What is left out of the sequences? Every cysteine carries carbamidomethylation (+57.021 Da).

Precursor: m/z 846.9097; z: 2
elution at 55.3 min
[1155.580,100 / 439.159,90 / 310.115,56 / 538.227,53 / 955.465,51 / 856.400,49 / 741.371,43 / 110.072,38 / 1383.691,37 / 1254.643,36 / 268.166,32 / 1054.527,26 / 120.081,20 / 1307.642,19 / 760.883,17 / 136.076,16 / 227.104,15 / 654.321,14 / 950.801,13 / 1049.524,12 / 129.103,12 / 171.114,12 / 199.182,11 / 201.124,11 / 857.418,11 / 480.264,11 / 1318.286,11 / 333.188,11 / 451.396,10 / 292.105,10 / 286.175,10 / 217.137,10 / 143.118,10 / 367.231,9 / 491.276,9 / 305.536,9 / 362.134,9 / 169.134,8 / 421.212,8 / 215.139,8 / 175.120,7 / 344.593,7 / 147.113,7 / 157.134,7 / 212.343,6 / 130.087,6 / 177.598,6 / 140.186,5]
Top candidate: DGHEVTVVDNFFTGR (prob. 99%)
Mods: none; Elemental formula: C74H109N21O25; Monoisotopic mass: 1691.7903 Da; Error: +8.6 ppm; Share of listed intensity explained: 67%; Backbone bonds with an ion: 11 of 14; Source protein: UDP-glucuronic acid decarboxylase 1 (UXS1, Q8NBZ7); Protein's organism: Homo sapiens; Measured neutral mass: 1691.805 Da
Assignments: y_10 (1155.580); b_4 (439.159); b_3 (310.115); b_5 (538.227); y_8 (955.465); y_7 (856.400); y_6 (741.371); Imm-H (110.072); y_12 (1383.691); y_11 (1254.643); y_9 (1054.527); Imm-F (120.081); y_13^2 (760.883); internal VT (201.124); y_4 (480.264); y_3 (333.188); b_3-H2O (292.105); y_1 (175.120)

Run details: Biological source: Homo sapiens. The spectra were recorded with HCD fragmentation.